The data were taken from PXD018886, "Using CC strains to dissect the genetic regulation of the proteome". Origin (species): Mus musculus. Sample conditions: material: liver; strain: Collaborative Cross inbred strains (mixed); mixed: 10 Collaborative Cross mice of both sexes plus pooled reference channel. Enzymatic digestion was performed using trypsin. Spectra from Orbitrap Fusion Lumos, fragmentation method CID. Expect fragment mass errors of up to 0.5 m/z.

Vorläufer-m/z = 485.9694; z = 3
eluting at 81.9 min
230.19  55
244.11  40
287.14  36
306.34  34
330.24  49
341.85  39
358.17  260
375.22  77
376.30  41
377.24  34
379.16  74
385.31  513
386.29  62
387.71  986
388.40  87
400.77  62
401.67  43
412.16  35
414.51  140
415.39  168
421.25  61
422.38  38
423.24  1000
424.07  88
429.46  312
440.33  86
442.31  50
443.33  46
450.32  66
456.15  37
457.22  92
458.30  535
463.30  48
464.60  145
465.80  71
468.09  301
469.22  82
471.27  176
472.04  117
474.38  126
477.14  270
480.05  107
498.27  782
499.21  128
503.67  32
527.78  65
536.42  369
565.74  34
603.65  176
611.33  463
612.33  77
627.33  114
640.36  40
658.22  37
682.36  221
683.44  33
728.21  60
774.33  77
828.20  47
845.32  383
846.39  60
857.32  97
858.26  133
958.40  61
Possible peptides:
1. (+229.16)-LIGNM(+15.99)ALLPLR [almost certain]
Elemental formula: C63[13C]4H119N16[15N]O16S; Calculated mass: 1454.8846 Da; Error: +1.2 ppm; Bonds covered: 5 of 10; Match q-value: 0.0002; Source protein: Actin-related protein 2/3 complex subunit 3 (Arpc3, Q9JM76); Location: 15-25; Organism: Mus musculus; Measured neutral mass: 1454.886 Da; Residues the ladder does not order: L1-N4, P9-R11
Peaks accounted for:
306.34,y5^2
341.85,y6^2
385.31,y3
386.29,y3 13C
387.71,b5^2
415.39,y7^2
423.24,b6^2
498.27,y4
499.21,y4 13C
536.42,b8^2
611.33,y5
612.33,y5 13C
627.33,b4
682.36,y6
683.44,y6 13C
774.33,b5
845.32,b6
846.39,b6 13C
958.40,b7